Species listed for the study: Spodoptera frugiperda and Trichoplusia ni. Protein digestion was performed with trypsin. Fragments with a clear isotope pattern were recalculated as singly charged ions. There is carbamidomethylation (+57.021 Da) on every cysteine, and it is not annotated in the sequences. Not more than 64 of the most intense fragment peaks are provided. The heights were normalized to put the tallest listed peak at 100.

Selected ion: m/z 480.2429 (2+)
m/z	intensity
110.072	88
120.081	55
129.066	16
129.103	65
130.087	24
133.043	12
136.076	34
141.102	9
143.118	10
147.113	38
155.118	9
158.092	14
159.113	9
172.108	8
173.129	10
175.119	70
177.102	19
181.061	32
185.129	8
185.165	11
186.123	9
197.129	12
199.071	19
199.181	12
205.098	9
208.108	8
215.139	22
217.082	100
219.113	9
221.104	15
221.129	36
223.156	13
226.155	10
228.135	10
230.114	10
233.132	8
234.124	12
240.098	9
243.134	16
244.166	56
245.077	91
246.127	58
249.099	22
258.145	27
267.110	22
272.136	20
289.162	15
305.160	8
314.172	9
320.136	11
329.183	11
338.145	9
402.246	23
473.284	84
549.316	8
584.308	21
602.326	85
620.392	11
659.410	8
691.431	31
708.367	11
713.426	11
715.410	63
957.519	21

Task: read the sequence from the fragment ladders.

The uncharged mass of the precursor at m/z 480.2429 (2+) is 958.471 Da.

y ions, from the C-terminus, starting at water plus a proton (19.018):
y1 175.119: +156.101 = R
y2 289.162: +114.043 = N
y3 402.246: +113.084 = L/I
y4 473.284: +71.038 = A
y5 602.326: +129.042 = E
y6 715.410: +113.084 = L/I
Last y -> MH+ (whole peptide): 244.07 = a mass that would fit D + E, or M(+15.99) + P

These singly charged ions give only part of the sequence: [244.07]LEALNR. Any L could be I.

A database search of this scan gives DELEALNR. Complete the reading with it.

244.07: DE, 244.070 by calculation
Whole peptide: calculated 958.472 Da, measured 958.471.

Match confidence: strong
Close rivals: DELEAINR	very weak
Peak labels, taking the likeliest candidate: 175.12 [y1], 289.16 [y2], 402.25 [y3], 473.28 [y4], 602.33 [y5], 715.41 [y6], 245.08 [b2], 158.09 [y1-NH3], 272.14 [y2-NH3], 217.08 [a2], 314.17 [int LEA]